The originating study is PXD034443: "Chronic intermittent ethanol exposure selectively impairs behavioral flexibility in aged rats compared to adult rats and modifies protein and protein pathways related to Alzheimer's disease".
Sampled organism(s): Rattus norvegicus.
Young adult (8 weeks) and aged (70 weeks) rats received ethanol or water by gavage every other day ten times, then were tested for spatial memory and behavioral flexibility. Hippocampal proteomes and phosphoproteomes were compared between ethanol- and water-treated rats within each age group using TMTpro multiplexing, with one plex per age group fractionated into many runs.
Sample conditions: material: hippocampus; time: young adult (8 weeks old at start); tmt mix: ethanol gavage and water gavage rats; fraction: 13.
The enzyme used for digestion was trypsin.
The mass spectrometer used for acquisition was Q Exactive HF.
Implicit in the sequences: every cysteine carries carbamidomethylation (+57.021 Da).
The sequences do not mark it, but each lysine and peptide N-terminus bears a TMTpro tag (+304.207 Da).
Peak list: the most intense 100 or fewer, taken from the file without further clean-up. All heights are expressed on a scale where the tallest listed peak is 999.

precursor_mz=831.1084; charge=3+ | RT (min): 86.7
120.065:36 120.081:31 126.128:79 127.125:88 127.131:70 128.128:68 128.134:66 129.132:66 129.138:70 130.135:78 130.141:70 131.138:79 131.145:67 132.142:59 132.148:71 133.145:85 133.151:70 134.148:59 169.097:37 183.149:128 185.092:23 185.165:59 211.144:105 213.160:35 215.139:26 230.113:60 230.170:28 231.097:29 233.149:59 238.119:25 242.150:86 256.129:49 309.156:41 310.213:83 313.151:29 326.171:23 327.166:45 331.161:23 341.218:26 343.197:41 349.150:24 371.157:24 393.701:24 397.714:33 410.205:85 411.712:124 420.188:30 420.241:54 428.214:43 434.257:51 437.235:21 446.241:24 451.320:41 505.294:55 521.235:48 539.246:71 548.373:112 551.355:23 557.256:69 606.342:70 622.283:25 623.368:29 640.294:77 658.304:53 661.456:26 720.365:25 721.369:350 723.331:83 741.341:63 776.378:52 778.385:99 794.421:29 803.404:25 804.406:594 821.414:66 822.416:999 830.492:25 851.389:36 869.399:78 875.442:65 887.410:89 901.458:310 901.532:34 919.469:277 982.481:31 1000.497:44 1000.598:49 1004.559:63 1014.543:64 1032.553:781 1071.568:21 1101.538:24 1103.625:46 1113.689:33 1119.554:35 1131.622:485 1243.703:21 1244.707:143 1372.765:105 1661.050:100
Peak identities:
| m/z | ion |
|---|---|
| 120.065 | y1 +T |
| 233.149 | y2 +L |
| 1119.554 | y11 |
| 434.257 | b1 +E |
| 505.294 | b2 +A |
| 606.342 | b3 +T |
| 721.369 | b4 +D |
| 822.416 | b5 +T |
| 919.469 | b6 +P |
| 1032.553 | b7 +I |
| 1131.622 | b8 +V |
| 1244.707 | b9 +I |
| 1372.765 | b10 +Q |
| 215.139 | y2-H2O |
| 343.197 | y3-H2O |
| 1101.538 | y11-H2O |
| 804.406 | b5-H2O |
| 901.458 | b6-H2O |
| 1014.543 | b7-H2O |
| 794.421 | a5 |
| 1004.559 | a7 |
| 1103.625 | a8 |
| 169.097 | internal PA |
| 183.149 | internal PI-CO |
| 185.165 | internal IV-CO |
| 211.144 | internal PI |
| 213.160 | internal IV |
| 230.113 | internal TQ |
| 231.097 | internal TE |
| 238.119 | internal PAS-H2O |
| 242.150 | internal IQ |
| 256.129 | internal PAS |
| 310.213 | internal PIV |
| 313.151 | internal TTQ-H2O |
| 327.166 | internal PASA |
| 331.161 | internal TTQ |
| 341.218 | internal VIQ |
| 428.214 | internal PASAT |
| 551.355 | internal PIVIQ |
| 557.256 | internal PASATE |
| 126.128 | reporter ion |
| 127.125 | reporter ion |
| 127.131 | reporter ion |
| 128.128 | reporter ion |
| 128.134 | reporter ion |
| 129.132 | reporter ion |
| 129.138 | reporter ion |
| 130.135 | reporter ion |
| 130.141 | reporter ion |
| 131.138 | reporter ion |
| 131.145 | reporter ion |
| 132.142 | reporter ion |
| 132.148 | reporter ion |
| 133.145 | reporter ion |
| 133.151 | reporter ion |
| 134.148 | reporter ion |
Best match: EATDTPIVIQPASATETTQLT
Conf.: confident, 99%
Alternative assignments: none close
Precursor mass error: +0.3 ppm
Measured neutral mass: 2490.303 Da
Order taken from the database: P11-Q19